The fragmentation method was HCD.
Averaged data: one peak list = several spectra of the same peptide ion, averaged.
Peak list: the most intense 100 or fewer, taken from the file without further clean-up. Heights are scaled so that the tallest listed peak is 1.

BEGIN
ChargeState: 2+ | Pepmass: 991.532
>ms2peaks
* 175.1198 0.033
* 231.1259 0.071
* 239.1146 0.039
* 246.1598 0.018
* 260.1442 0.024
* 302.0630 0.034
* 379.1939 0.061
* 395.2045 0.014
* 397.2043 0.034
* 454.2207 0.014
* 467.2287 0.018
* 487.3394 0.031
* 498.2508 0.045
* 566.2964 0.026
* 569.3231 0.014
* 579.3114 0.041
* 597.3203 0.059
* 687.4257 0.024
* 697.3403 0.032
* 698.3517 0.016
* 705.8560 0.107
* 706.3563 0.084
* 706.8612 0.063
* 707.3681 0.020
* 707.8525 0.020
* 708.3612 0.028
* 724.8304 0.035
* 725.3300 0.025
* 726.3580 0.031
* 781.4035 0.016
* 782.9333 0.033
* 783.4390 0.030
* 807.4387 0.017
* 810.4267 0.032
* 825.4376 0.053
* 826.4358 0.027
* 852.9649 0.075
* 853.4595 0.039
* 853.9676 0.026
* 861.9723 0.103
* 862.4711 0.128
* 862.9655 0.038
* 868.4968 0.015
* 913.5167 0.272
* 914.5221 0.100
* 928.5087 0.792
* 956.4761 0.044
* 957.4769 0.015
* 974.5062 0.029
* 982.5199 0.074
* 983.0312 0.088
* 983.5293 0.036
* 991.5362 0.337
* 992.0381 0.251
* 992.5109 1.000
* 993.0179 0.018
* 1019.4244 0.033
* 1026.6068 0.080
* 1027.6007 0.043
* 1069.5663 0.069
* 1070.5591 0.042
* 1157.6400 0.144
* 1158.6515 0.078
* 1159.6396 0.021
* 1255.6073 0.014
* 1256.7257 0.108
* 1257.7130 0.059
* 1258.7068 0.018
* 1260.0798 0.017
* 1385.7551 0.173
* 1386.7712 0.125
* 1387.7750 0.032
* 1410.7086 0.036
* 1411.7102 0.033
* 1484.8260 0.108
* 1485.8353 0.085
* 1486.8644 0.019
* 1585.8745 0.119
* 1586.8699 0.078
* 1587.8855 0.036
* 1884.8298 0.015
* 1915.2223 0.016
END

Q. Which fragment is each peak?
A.
| m/z | ion |
|---|---|
| 175.12 | y1 +R |
| 246.16 | y2 +A |
| 487.34 | y4 +IK |
| 687.43 | y6 +AE |
| 913.52 | y8 +PE |
| 1026.61 | y9 +I |
| 1157.64 | y10 +M |
| 1256.73 | y11 +V |
| 1385.76 | y12 +E |
| 1484.83 | y13 +V |
| 1585.87 | y14 +T |
| 861.97 | y15(2+) +H |
| 260.14 | b2 +MK |
| 397.20 | b3 +H |
| 498.25 | b4 +T |
| 597.32 | b5 +V |
| 726.36 | b6 +E |
| 825.44 | b7 +V |
| 956.48 | b8 +M |
| 1069.57 | b9 +I |
| 852.96 | y15-H2O(2+) |
| 379.19 | b3-H2O |
| 708.36 | b6-H2O |
| 569.32 | a5 |
| 982.52 | parent-H2O(2+) |
| 991.54 | parent(2+) |
| 239.11 | internal HT |
| 467.23 | internal HTVE |
| 826.44 | b7 M+1 |
| 853.46 | y15-H2O(2+) M+1 |
| 853.97 | y15-H2O(2+) M+2 |
| 862.47 | y15(2+) M+1 |
| 862.97 | y15(2+) M+2 |
| 914.52 | y8 M+1 |
| 957.48 | b8 M+1 |
| 983.03 | parent-H2O(2+) M+1 |
| 983.53 | parent-H2O(2+) M+2 |
| 992.04 | parent(2+) M+1 |
| 1027.60 | y9 M+1 |
| 1070.56 | b9 M+1 |
| 1158.65 | y10 M+1 |
| 1159.64 | y10 M+2 |
| 1257.71 | y11 M+1 |
| 1258.71 | y11 M+2 |
| 1386.77 | y12 M+1 |
| 1387.78 | y12 M+2 |
| 1485.84 | y13 M+1 |
| 1586.87 | y14 M+1 |
| 1587.89 | y14 M+2 |

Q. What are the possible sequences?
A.
  MKHTVEVMIPEAEIKAR	almost certain

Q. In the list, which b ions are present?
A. b2, b3, b4, b5, b6, b7, b8 and b9.

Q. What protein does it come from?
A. Hypoxanthine phosphoribosyltransferase (hpt, P0A9M2), residues 1 to 17.

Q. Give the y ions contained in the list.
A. y1, y2, y4, y6, y8, y9, y10, y11, y12, y13, y14 and y15.

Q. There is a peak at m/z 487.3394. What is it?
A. That's y4 at m/z 487.3394, in other words the last 4 residues (IKAR), charge 1+.